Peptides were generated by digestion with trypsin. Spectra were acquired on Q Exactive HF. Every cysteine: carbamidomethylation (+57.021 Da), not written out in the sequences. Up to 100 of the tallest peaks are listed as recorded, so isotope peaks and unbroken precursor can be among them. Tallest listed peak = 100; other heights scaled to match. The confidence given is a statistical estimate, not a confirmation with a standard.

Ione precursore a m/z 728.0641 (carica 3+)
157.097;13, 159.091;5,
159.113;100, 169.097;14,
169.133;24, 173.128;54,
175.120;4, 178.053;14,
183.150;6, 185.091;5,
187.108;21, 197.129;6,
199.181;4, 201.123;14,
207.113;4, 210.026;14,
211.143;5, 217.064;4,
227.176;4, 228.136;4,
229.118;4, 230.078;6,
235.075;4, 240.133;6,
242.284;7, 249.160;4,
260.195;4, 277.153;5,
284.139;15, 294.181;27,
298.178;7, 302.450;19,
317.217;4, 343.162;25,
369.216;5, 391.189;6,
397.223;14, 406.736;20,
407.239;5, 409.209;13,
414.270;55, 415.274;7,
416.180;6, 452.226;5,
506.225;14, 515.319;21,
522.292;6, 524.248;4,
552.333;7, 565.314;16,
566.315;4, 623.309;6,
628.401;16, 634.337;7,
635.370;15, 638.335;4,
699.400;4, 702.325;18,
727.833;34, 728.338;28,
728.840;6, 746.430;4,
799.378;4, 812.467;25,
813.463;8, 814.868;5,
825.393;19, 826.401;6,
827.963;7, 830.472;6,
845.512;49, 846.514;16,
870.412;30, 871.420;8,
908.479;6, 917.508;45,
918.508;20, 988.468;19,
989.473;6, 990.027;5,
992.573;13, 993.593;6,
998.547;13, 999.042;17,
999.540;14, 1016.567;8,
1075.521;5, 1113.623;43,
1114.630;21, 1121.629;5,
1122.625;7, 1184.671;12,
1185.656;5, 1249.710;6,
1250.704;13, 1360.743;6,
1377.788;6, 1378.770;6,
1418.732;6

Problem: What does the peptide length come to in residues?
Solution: Number of residues: 18.

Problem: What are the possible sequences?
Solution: SVNDLYIQKQ(+0.98)FPILLDFK (98%)

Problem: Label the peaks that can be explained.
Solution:
159.113  a2
169.097  b2-18
187.108  b2
277.153  y2-17
294.181  y2
343.162  int. NDL
409.209  y3
416.180  b4
506.225  int. NDLY
522.292  y4
635.370  y5
845.512  y7
846.514  y7 M+1
990.027  y16-17^2
992.573  y8
998.547  y16^2
999.042  y16^2 M+1
999.540  y16^2 M+2
1121.629  y9
1249.710  y10
1360.743  y11-17
1377.788  y11

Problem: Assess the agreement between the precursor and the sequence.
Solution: That is an error of -0.8 ppm, since the calculated m/z is 728.0647.

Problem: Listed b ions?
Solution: b2 and b4.

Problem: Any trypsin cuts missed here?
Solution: 1; cleavage was missed after K9.